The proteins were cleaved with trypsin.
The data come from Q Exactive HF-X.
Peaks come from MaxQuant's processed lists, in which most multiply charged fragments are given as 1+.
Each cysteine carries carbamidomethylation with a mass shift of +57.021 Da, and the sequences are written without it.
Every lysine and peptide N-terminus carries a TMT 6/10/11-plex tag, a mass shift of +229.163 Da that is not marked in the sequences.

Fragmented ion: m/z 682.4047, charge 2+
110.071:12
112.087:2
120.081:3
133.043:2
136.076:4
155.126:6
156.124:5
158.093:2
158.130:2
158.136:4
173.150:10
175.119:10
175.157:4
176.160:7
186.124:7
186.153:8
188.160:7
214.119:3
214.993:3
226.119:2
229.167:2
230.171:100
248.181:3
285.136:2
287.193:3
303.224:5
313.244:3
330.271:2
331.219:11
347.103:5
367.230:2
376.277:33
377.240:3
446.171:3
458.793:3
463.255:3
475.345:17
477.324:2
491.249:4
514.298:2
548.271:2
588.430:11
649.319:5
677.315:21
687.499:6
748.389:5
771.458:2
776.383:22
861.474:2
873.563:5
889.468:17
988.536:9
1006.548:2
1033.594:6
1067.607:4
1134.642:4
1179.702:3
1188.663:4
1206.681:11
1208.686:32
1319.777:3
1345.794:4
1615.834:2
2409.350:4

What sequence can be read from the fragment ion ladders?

The 2+ precursor at m/z 682.4047 corresponds to a neutral mass of 1362.795 Da.

y ladder from the C-terminus, baseline water + proton = 19.018:
y1 376.277: +357.259 = K(+229.16)
y2 475.345: +99.068 = V
y3 588.430: +113.085 = L/I
y4 687.499: +99.069 = V
y? 873.563: +186.064 = a gap that could be W, or A + D, or E + G
y? 1033.594: +160.031 = C(+57.02)
Remaining mass between the last y ion and MH+: 330.21 = T with the terminal +229.16

b series from the N-terminal end, starting value H+ (1.007):
b1 331.219: +330.212 = T with the terminal +229.16
b2 491.249: +160.030 = C(+57.02)
b3 548.271: +57.022 = G
b4 677.315: +129.044 = E
b5 776.383: +99.068 = V
b6 889.468: +113.085 = L/I
b7 988.536: +99.068 = V
Going from the last b ion to the whole peptide (MH+ minus water): 357.26 = K(+229.16)

Assigned peptide TCGEVIVK, theoretical mass 1362.795 Da. The masses do not tell L from I, so that choice is not read from the ladders.

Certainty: 99%
Matched peaks: 133.043 = imm C(cam); 230.171 = cleaved tag; 303.224 = a1+; 331.219 = b1+; 347.103 = internal-CGE; 376.277 = y1+; 446.171 = internal-CGEV; 463.255 = a2+; 475.345 = y2+; 491.249 = b2+; 548.271 = b3+; 588.430 = y3+; 649.319 = a4+; 677.315 = b4+; 687.499 = y4+; 748.389 = a5+; 776.383 = b5+; 861.474 = a6+; 873.563 = y6+; 889.468 = b6+; 988.536 = b7+; 1033.594 = y7+